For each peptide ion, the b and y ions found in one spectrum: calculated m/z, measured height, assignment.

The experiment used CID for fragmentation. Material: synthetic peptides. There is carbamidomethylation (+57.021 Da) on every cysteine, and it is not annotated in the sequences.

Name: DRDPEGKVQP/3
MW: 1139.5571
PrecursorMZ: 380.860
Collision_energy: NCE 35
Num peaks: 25
116.071 127 y1
194.085 4 b3²⁺
236.150 7 y4²⁺
242.611 24 b4²⁺
244.129 16 y2
264.661 18 y5²⁺
272.135 59 b2
307.132 438 b5²⁺
329.182 41 y6²⁺
335.643 63 b6²⁺
387.162 107 b3
399.691 10 b7²⁺
435.222 45 y8²⁺
449.225 82 b8²⁺
471.293 39 y4
484.215 79 b4
513.254 999 b9²⁺
513.272 999 y9²⁺
528.314 226 y5
613.258 33 b5
657.357 8 y6
670.279 6 b6
754.409 5 y7
798.374 4 b7
869.436 1 y8

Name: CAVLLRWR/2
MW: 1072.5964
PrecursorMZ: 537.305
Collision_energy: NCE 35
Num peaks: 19
175.119 188 y1
232.075 400 b2
315.695 32 y4²⁺
331.143 999 b3
357.210 17 b6²⁺
361.198 369 y2
372.237 103 y5²⁺
421.772 166 y6²⁺
444.228 155 b4
450.250 29 b7²⁺
457.290 153 y7²⁺
517.299 143 y3
557.312 49 b5
630.383 167 y4
713.413 372 b6
743.468 207 y5
842.536 106 y6
899.492 379 b7
913.573 9 y7

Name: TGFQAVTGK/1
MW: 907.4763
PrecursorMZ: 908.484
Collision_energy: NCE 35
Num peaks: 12
305.182 336 y3
306.145 124 b3
404.250 633 y4
434.203 261 b4
475.287 598 y5
505.241 943 b5
603.346 223 y6
604.309 999 b6
705.357 493 b7
750.414 344 y7
762.378 276 b8
807.436 81 y8

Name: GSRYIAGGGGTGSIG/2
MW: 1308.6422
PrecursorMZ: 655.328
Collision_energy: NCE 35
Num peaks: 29
189.123 18 y2
276.155 10 y3
301.162 33 b3
333.177 49 y4
353.188 39 b7²⁺
410.209 68 b9²⁺
434.225 42 y5
464.225 84 b4
489.244 55 b11²⁺
491.246 220 y6
548.267 182 y7
561.270 514 b13²⁺
577.309 527 b5
583.302 23 y13²⁺
605.289 100 y8
617.812 999 b14²⁺
648.346 280 b6
662.310 28 y9
705.368 77 b7
733.348 317 y10
762.389 88 b8
819.411 72 b9
846.432 48 y11
876.432 63 b10
977.480 141 b11
1009.495 33 y12
1034.501 79 b12
1121.533 152 b13
1165.596 2 y13

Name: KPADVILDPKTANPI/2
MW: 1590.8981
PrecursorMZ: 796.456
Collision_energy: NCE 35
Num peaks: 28
229.155 19 y2
297.192 5 b3
343.198 15 y3
412.219 20 b4
428.232 12 y8²⁺
511.287 58 b5
539.319 8 b10²⁺
589.843 14 b11²⁺
624.372 77 b6
625.361 30 b12²⁺
648.364 26 y12²⁺
682.383 115 b13²⁺
730.909 283 b14²⁺
732.409 109 y14²⁺
737.456 102 b7
740.430 999 y7
852.483 969 b8
855.457 52 y8
949.535 4 b9
968.541 54 y9
1077.630 22 b10
1081.625 46 y10
1178.678 10 b11
1180.694 48 y11
1249.715 32 b12
1295.721 11 y12
1363.758 82 b13
1366.758 34 y13

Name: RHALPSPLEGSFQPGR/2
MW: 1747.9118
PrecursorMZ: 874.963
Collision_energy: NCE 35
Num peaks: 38
294.167 39 b2
329.193 126 y3
365.204 49 b3
439.212 73 y8²⁺
457.252 86 y4
478.288 186 b4
495.754 39 y9²⁺
501.280 65 b9²⁺
544.280 52 y10²⁺
573.307 56 b11²⁺
575.341 34 b5
604.320 106 y5
636.323 55 y12²⁺
646.841 66 b12²⁺
662.373 138 b6
691.352 63 y6
692.865 64 y13²⁺
710.870 129 b13²⁺
728.383 167 y14²⁺
748.374 999 y7
759.397 116 b14²⁺
759.426 116 b7
787.907 67 b15²⁺
796.913 305 y15²⁺
877.416 12 y8
990.500 41 y9
1001.553 758 b9
1058.574 59 b10
1087.553 233 y10
1145.606 51 b11
1174.585 87 y11
1271.638 802 y12
1292.675 146 b12
1384.722 223 y13
1420.733 579 b13
1455.759 376 y14
1574.807 196 b15
1592.818 492 y15

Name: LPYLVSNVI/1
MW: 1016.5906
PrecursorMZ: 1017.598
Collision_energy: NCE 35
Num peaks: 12
345.213 3 y3
374.207 191 b3
432.245 4 y4
487.292 84 b4
531.314 15 y5
586.360 306 b5
644.398 32 y6
673.392 63 b6
787.435 236 b7
807.461 12 y7
886.503 999 b8
904.514 38 y8

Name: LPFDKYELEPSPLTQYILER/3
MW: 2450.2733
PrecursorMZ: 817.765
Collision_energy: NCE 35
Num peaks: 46
304.162 37 y2
347.200 3 y5²⁺
358.213 8 b3
411.229 1 y6²⁺
417.246 115 y3
447.224 8 b7²⁺
461.753 11 y7²⁺
473.239 20 b4
503.766 16 b8²⁺
518.295 1 y8²⁺
530.330 100 y4
566.822 919 y9²⁺
568.287 191 b9²⁺
601.334 24 b5
610.338 19 y10²⁺
616.814 76 b10²⁺
658.864 871 y11²⁺
660.330 237 b11²⁺
693.393 203 y5
708.856 37 b12²⁺
723.385 85 y12²⁺
764.398 18 b6
765.398 137 b13²⁺
779.927 103 y13²⁺
821.452 24 y6
844.449 6 y14²⁺
879.951 78 b15²⁺
893.440 70 b7
922.499 281 y7
961.483 94 b16²⁺
1006.524 145 b8
1018.025 91 b17²⁺
1035.583 68 y8
1132.636 392 y9
1135.567 999 b9
1139.088 46 b19²⁺
1219.668 64 y10
1232.620 8 b10
1316.721 247 y11
1319.652 203 b11
1416.705 2 b12
1445.763 6 y12
1529.789 10 b13
1558.848 1 y13
1630.836 3 b14
1758.895 1 b15

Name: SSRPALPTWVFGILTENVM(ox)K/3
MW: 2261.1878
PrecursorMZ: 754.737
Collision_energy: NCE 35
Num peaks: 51
254.133 2 y4²⁺
294.148 65 y2
331.172 20 b3
355.203 2 b7²⁺
369.179 3 y6²⁺
393.217 55 y3
425.721 23 y7²⁺
428.225 2 b4
482.263 17 y8²⁺
498.767 93 b9²⁺
499.262 93 b5
507.260 316 y4
510.773 17 y9²⁺
548.301 239 b10²⁺
584.308 104 y10²⁺
612.346 110 b6
621.835 337 b11²⁺
633.842 28 y11²⁺
636.302 495 y5
650.346 291 b12²⁺
706.888 999 b13²⁺
709.399 18 b7
726.881 42 y12²⁺
737.350 756 y6
763.430 147 b14²⁺
777.405 11 y13²⁺
810.447 27 b8
813.954 654 b15²⁺
825.932 26 y14²⁺
850.434 374 y7
878.475 402 b16²⁺
882.474 13 y15²⁺
917.992 14 y16²⁺
935.497 183 b17²⁺
963.518 84 y8
966.519 15 y17²⁺
996.526 59 b9
1020.539 174 y9
1044.569 26 y18²⁺
1088.085 2 y19²⁺
1095.595 105 b10
1167.608 92 y10
1242.663 20 b11
1266.676 10 y11
1299.684 31 b12
1412.769 10 b13
1452.755 1 y12
1525.853 5 b14
1553.803 1 y13
1626.900 1 b15
1834.977 1 y16

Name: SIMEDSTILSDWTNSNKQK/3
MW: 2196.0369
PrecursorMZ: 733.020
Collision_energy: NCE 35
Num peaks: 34
259.158 8 y4²⁺
275.171 3 y2
332.164 52 b3
403.266 9 y3
410.220 7 y7²⁺
461.206 30 b4
503.259 19 y8²⁺
517.309 6 y4
560.773 18 y9²⁺
576.233 27 b5
604.289 88 y10²⁺
604.341 88 y5
660.831 185 y11²⁺
663.265 13 b6
717.373 83 y12²⁺
718.384 63 y6
764.313 9 b7
767.897 66 y13²⁺
811.413 163 y14²⁺
819.432 6 y7
868.926 496 y15²⁺
877.397 15 b8
933.447 999 y16²⁺
961.944 13 b17²⁺
990.481 117 b9
1005.511 18 y8
1025.973 19 b18²⁺
1055.510 5 y18²⁺
1077.513 2 b10
1120.538 2 y9
1192.540 4 b11
1207.570 3 y10
1320.654 5 y11
1479.667 2 b13

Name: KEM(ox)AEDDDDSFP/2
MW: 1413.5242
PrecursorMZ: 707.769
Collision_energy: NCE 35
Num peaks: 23
258.145 23 b2
263.139 52 y2
350.171 99 y3
405.180 30 b3
418.161 29 b7²⁺
465.198 29 y4
476.217 156 b4
533.188 86 b9²⁺
576.703 166 b10²⁺
580.225 96 y5
605.260 125 b5
650.238 999 b11²⁺
695.252 191 y6
720.287 20 b6
810.279 56 y7
835.314 48 b7
939.321 102 y8
950.341 33 b8
1065.368 37 b9
1152.400 131 b10
1157.394 22 y10
1286.437 27 y11
1299.468 919 b11